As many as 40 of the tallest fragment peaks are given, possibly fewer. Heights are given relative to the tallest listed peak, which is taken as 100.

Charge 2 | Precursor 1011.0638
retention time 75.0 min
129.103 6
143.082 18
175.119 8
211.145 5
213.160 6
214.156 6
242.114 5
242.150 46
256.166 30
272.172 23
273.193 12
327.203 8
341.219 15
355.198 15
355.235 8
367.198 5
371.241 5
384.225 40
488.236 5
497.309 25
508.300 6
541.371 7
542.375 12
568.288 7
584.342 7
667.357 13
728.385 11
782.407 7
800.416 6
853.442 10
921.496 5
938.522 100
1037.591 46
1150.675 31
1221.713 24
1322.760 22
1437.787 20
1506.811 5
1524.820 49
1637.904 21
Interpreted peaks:
143.082: b1
175.119: y1
211.145: internal-PI
213.160: internal-IV
214.156: internal-LQ-CO
242.150: internal-LQ
256.166: b2
272.172: y2
355.235: internal-LQL
367.198: b3-NH3
371.241: y3
384.225: b3
497.309: b4
508.300: y4
568.288: internal-PIGYH
584.342: b5
667.357: internal-PIGYHV
728.385: y6
782.407: b7-H2O
800.416: b7
853.442: b8-H2O
921.496: y8-NH3
938.522: y8
1037.591: y9
1150.675: y10
1221.713: y11
1322.760: y12
1437.787: y13
1506.811: y14-H2O
1524.820: y14
1637.904: y15
Assignment: [+43.0058]-VLQLSDTAIVPIGYHVPR
Certainty: 0.99
Formula: C92H149N25O26
Calculated monoisotopic mass: 2020.1106 Da
Precursor mass error: +1.2 ppm
Explained intensity: 88%
Cleavages seen: 15 of 17
Order taken from the database: P11-I12, G13-Y14

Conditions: The sample analysed here came from Homo sapiens. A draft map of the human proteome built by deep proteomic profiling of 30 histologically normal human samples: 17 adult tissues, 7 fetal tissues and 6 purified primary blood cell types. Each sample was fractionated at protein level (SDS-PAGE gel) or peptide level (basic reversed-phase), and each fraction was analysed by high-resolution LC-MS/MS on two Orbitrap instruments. The sample: clinical group: histologically normal; time: adult; material: natural killer cells; extract: basic reversed-phase peptide fractionation; method: basic reversed-phase fractionation, LTQ Orbitrap Elite; fraction: 28. Protein cleavage by trypsin. The experiment used HCD for fragmentation.